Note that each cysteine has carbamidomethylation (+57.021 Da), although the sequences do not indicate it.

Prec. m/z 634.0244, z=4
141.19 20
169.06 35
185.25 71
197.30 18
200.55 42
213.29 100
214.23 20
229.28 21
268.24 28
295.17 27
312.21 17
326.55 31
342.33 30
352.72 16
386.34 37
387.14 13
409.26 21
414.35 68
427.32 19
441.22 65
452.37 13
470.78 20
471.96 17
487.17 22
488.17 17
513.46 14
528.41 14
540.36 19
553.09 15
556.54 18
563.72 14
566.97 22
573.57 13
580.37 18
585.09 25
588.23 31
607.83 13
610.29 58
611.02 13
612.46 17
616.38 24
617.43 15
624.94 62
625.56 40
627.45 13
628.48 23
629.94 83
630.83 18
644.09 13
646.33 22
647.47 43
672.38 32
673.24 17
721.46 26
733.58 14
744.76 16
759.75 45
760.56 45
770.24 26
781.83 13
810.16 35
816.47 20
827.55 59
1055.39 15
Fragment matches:
y2: 312.21
y3: 441.22
b5: 487.17
y13^3: 540.36
y4: 588.23
b6: 616.38
y10^2: 672.38
y18^3: 721.46
b14^2: 744.76
y12^2: 781.83
y13^2: 810.16
y6 or b8: 816.47
Peptide: QAATDEEAVGFAHCDDLDFEHR 98%
Mods: only the fixed ones | Molecular formula: C106H153N31O40S | Calculated mass: 2532.0612 Da | Error: +2.9 ppm | Intensity explained: 18% | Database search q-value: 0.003 | Measured neutral mass: 2532.068 Da | Termini: one end was not made by the enzyme | Stretches of unproven order: Q1-T4, E7-V9, F11-A12, H13-C14, D15-D18, H21-R22

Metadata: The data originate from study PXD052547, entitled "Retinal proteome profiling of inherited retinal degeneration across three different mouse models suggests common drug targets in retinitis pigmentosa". The sample was prepared from Mus musculus. Conditions of this sample: material: retina; genotype: RhoP23H/WT heterozygous; health: retinitis pigmentosa model (autosomal dominant). Digestion of the proteins employed trypsin. Instrument used: Orbitrap Fusion Lumos. Fragmentation used: HCD. Low-resolution MS/MS; allow 0.5 m/z on fragment masses.